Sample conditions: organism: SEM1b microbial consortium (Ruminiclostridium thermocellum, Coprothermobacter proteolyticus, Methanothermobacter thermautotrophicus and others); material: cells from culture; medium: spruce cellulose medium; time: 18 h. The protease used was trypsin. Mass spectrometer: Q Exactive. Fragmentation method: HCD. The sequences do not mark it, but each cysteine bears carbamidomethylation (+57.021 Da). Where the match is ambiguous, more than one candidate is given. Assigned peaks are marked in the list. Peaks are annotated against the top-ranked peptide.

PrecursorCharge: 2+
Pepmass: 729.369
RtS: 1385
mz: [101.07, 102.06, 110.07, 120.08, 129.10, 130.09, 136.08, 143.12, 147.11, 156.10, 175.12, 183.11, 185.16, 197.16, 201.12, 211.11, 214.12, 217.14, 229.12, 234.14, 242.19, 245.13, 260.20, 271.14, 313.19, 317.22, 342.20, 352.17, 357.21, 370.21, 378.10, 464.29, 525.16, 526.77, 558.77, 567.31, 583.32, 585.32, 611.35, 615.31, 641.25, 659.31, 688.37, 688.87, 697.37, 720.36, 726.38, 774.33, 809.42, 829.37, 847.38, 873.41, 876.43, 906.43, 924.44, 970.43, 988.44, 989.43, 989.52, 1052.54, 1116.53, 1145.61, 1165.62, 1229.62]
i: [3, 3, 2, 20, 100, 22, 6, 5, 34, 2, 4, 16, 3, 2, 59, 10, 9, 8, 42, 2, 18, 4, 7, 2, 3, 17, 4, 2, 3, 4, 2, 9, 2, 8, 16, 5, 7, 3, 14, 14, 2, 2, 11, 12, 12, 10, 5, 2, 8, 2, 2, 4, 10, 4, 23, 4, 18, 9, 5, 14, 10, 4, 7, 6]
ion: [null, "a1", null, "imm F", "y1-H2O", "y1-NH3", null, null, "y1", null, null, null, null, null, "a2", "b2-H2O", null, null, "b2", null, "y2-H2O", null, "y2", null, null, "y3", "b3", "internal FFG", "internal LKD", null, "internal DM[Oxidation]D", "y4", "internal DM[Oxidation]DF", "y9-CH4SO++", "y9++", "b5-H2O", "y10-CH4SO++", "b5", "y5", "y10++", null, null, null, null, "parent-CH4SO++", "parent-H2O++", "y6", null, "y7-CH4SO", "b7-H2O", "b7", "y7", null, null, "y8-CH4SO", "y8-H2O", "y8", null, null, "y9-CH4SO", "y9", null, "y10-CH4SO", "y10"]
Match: EVLKDM[Oxidation]DFFGIK - 0.99
Modifications: oxidation on M6 | Monoisotopic mass: 1456.7272 Da | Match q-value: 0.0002 | Residues the ladder does not order: E1-V2